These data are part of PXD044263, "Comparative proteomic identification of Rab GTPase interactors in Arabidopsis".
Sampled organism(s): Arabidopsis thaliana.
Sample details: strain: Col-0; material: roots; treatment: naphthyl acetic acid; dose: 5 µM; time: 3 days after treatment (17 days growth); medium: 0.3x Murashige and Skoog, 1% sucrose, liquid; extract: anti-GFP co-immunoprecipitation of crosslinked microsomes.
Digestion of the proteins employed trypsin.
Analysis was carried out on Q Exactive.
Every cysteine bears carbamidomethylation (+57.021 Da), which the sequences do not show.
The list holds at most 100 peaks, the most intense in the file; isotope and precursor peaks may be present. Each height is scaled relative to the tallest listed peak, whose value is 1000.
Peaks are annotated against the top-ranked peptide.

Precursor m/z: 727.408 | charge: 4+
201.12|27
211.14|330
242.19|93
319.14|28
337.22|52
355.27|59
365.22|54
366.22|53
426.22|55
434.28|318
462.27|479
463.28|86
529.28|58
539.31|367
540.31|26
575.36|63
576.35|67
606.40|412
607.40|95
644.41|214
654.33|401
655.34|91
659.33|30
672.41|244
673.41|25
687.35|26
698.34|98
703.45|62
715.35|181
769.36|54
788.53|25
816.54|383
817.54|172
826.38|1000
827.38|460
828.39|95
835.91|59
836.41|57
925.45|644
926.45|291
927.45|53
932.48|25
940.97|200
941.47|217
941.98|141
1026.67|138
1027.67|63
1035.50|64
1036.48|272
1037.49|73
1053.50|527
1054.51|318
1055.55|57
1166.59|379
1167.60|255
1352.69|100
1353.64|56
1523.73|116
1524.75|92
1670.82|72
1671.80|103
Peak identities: [(426.22, "y3+"), (539.31, "y4+"), (654.33, "y5+"), (769.36, "y6+"), (826.38, "y7+"), (925.45, "y8+"), (1053.50, "y9+"), (1166.59, "y10+"), (1352.69, "y11+"), (1523.73, "y13+"), (1670.82, "y14+"), (835.91, "y14++"), (940.97, "y16++"), (242.19, "b2+"), (355.27, "b3+"), (606.40, "b6+"), (703.45, "b7+"), (816.54, "b8+"), (1026.67, "b10+"), (1035.50, "y9-H2O+"), (1036.48, "y9-NH3+"), (211.14, "int. LP"), (319.14, "int. FGN"), (365.22, "int. LPPG"), (462.27, "int. PPGPI"), (529.28, "int. PIFGN"), (575.36, "int. PGPIPI"), (715.35, "int. PIFGNW"), (463.28, "int. PPGPI 13C"), (540.31, "y4+ 13C"), (607.40, "b6+ 13C"), (655.34, "y5+ 13C"), (817.54, "b8+ 13C"), (827.38, "y7+ 13C"), (828.39, "y7+ 13C2"), (836.41, "y14++ 13C"), (926.45, "y8+ 13C"), (927.45, "y8+ 13C2"), (941.47, "y16++ 13C"), (941.98, "y16++ 13C2"), (1027.67, "b10+ 13C"), (1037.49, "y9-NH3+ 13C"), (1054.51, "y9+ 13C"), (1167.60, "y10+ 13C"), (1671.80, "y14+ 13C")]
Rank 1: LKLPPGPIPIPIFGNWLQVGDDLNHR [very high, 99%]
PTMs: none
Chemical formula: C137H212N36O34
Calculated monoisotopic mass: 2905.5967 Da
Share of listed intensity explained: 87%
Backbone bonds with an ion: 17 of 25
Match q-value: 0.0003
Precursor neutral mass: 2905.603 Da
Order taken from the database: L1-K2, P4-G6, P9-I10, P11-I12, G14-N15, N24-R26